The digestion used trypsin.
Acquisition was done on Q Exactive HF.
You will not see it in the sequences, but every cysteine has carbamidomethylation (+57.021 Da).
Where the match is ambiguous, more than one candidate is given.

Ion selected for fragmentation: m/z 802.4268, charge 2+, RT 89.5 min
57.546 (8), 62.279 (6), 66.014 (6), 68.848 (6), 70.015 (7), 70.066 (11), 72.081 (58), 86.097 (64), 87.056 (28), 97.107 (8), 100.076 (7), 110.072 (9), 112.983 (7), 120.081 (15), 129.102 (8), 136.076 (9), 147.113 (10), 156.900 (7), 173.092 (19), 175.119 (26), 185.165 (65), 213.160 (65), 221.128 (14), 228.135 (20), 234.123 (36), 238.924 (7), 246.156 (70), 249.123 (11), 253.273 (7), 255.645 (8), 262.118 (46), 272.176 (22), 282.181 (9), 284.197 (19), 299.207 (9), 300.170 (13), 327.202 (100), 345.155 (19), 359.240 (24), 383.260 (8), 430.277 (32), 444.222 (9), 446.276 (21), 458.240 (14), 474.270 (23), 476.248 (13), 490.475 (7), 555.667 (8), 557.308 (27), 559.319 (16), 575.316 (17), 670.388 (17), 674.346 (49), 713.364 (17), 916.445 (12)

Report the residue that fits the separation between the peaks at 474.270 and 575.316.
The spacing of 101.046 matches threonine (T), whose residue mass is 101.048.

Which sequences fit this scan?
#1 VLNFTLNQDEAIAR (prob. 0.99)

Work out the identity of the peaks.
y1 +R: 175.119
y2 +A: 246.156
y3 +I: 359.240
y4 +A: 430.277
y5 +E: 559.319
y6 +D: 674.346
y8 +NQ: 916.445
b2 +VL: 213.160
b3 +N: 327.202
b4 +F: 474.270
b5 +T: 575.316
b5-H2O: 557.308
b6-H2O: 670.388
a2: 185.165
a3: 299.207
a4: 446.276
internal FT-CO: 221.128
internal LN: 228.135
internal NF-CO: 234.123
internal FT: 249.123
internal NF: 262.118
internal LNFT: 476.248
imm V: 72.081
imm L/I: 86.097
imm N: 87.056
imm F: 120.081

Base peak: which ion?
m/z 327.202 is due to b3, that is, the first 3 residues (VLN), charge 1+.